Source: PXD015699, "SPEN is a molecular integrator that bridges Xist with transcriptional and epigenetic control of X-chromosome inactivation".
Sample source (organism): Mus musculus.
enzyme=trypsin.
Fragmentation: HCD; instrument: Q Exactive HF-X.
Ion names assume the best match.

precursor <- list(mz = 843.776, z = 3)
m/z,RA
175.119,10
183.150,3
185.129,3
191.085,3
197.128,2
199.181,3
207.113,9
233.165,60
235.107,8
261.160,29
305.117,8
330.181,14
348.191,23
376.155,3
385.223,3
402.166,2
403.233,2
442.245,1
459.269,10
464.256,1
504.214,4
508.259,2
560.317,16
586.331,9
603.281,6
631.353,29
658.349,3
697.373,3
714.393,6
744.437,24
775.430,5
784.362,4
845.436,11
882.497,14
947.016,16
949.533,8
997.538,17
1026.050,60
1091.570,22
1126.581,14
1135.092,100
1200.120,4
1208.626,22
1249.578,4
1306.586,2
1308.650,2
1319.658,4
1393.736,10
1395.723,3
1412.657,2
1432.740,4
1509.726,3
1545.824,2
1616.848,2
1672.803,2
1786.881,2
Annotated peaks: y1 175.119, y4 459.269, y5 560.317, y6 631.353, y7 744.437, y12 1393.736, y12(2+) 697.373, y13(2+) 775.430, y15(2+) 882.497, y16(2+) 947.016, y17(2+) 997.538, y18(2+) 1026.050, y19(2+) 1091.570, y20(2+) 1135.092, y21(2+) 1208.626, b2 261.160, b3 348.191, b13 1509.726, b14 1672.803, y3-17 385.223, y4-17 442.245, y20-17(2+) 1126.581, y21-17(2+) 1200.120, b3-18 330.181, a2 233.165, internal LA 185.129, internal FS-28 207.113, internal FS 235.107
What it could be:
1) IFSMGTELTRPFEYLLATGNLR - 99%
Mods: none | Organism: Mus musculus | Neutral mass: 2528.306 Da